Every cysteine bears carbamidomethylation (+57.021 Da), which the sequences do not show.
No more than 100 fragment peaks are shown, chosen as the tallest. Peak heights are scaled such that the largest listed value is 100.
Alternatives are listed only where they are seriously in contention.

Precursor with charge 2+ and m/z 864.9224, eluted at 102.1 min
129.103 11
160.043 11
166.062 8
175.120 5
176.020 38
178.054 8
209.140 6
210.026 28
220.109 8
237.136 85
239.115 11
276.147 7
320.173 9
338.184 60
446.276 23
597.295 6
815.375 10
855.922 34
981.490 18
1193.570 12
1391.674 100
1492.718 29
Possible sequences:
  VHTPTPDCFLDGITR	near certain, 99%
Mods: only the fixed ones
Formula: C75H117N21O24S
Calculated mass: 1727.8301 Da
Intensity explained: 75%
Cleavages seen: 6 of 14
Neutral mass: 1727.830 Da
Order not shown by the fragments: V1-H2, P4-T5, P6-D7, C8-D11, G12-T14
Fragment matches: y_1 at 175.120, y_4 at 446.276, y_8 at 981.490, y_10 at 1193.570, y_10 2+ at 597.295, y_12 at 1391.674, y_13 at 1492.718, b_2 at 237.136, b_3 at 338.184, b_3-H2O at 320.173, a_2 at 209.140, precursor-H2O 2+ at 855.922, HT internal at 239.115

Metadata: Protease: trypsin. Data acquired on Q Exactive.